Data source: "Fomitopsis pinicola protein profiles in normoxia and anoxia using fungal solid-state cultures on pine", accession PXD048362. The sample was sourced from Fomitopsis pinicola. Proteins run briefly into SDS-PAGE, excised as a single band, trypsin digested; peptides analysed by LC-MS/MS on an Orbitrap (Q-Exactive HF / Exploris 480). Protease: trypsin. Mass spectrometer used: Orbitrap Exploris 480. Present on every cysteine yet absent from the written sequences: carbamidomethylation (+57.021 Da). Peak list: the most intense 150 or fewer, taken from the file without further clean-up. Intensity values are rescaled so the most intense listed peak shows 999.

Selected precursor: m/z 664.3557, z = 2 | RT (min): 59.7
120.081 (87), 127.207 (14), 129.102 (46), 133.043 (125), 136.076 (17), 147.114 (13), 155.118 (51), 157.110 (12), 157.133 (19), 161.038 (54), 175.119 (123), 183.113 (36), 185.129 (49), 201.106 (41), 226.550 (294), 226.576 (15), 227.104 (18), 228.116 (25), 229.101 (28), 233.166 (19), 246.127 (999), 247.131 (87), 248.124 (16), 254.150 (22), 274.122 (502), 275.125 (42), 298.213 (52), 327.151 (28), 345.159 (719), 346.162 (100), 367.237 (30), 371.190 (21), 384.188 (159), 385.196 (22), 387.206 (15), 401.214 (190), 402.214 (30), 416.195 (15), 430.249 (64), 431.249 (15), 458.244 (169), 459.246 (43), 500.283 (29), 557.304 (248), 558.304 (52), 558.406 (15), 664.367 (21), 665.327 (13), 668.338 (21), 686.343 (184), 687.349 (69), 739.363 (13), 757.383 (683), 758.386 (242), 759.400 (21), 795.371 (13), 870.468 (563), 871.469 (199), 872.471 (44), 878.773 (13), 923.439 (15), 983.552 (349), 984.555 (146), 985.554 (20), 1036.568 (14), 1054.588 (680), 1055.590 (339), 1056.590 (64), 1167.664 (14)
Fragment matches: 175.12 [y1+ +R]; 401.21 [y3+ +PE]; 500.28 [y4+ +V]; 557.30 [y5+ +G]; 686.34 [y6+ +E]; 757.38 [y7+ +A]; 870.47 [y8+ +I]; 983.55 [y9+ +L]; 1054.59 [y10+ +A]; 1167.66 [y11+ +I]; 274.12 [b2+ +CI]; 345.16 [b3+ +A]; 458.24 [b4+ +L]; 157.11 [y1-H2O+]; 384.19 [y3-NH3+]; 668.34 [y6-H2O+]; 1036.57 [y10-H2O+]; 327.15 [b3-H2O+]; 133.04 [a1+]; 246.13 [a2+]; 430.25 [a4+]; 157.13 [internal IA-CO]; 185.13 [internal IA]; 227.10 [internal PE]; 254.15 [internal GVP]; 298.21 [internal IAL]; 371.19 [internal IAEG]; 247.13 [a2+ 13C]; 275.13 [b2+ 13C]; 346.16 [b3+ 13C]; 402.21 [y3+ 13C]; 431.25 [a4+ 13C]; 459.25 [b4+ 13C]; 558.30 [y5+ 13C]; 687.35 [y6+ 13C]; 758.39 [y7+ 13C]; 871.47 [y8+ 13C]; 872.47 [y8+ 13C2]; 984.56 [y9+ 13C]; 985.55 [y9+ 13C2]; 1055.59 [y10+ 13C]; 1056.59 [y10+ 13C2]
Proposed peptide: CIALIAEGVPER
Probability correct: 0.99
Other candidates: none
PTMs: only the fixed ones
Calculated mass: 1326.6966 Da
Error: +0.2 ppm
Explained intensity: 89%
Precursor neutral mass: 1326.697 Da